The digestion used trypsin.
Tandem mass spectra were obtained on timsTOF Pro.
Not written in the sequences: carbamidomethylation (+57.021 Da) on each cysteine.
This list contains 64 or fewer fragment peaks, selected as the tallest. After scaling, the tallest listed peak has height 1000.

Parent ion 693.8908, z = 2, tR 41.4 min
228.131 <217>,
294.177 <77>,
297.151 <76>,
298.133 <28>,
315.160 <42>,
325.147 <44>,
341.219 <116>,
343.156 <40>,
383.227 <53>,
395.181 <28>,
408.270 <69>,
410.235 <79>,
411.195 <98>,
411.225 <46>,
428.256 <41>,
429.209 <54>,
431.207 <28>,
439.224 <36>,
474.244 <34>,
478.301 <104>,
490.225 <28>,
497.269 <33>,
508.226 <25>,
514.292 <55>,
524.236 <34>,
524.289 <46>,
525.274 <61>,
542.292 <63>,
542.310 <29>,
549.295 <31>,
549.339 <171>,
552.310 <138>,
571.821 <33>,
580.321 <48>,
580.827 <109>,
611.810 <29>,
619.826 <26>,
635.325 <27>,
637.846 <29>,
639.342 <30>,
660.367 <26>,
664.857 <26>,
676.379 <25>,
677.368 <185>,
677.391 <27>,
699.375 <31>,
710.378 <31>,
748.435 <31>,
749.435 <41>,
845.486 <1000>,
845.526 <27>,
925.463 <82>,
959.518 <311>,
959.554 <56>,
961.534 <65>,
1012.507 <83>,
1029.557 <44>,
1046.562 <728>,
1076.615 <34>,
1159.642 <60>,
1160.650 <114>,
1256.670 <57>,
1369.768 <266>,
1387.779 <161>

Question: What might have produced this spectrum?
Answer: LNLSNPAQAALFK (high)

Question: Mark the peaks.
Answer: b2 228.13, y2 294.18, b3 341.22, b4-H2O 410.24, int. NPAQ 411.20, b4-NH3 411.23, b4 428.26, int. NLSN 429.21, y4 478.30, b5-H2O 524.29, b5-NH3 525.27, b5 542.29, y5 549.34, int. PAQAAL 552.31, y11-NH3²⁺ 571.82, y11²⁺ 580.32, b6 639.34, y6-NH3 660.37, y6 677.39, b7 710.38, y7 748.44, y8 845.49, y9 959.52, y10 1046.56, y11 1159.64, y12-NH3 1256.67

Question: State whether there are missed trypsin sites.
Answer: No site was missed.

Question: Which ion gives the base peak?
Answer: At m/z 845.486: y8, corresponding to the last 8 residues (PAQAALFK), charge 1+.

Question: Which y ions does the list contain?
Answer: y2, y4, y5, y6, y7, y8, y9, y10 and y11.

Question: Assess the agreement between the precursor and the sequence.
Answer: Since the calculated m/z is 693.8906, the error works out to +0.3 ppm.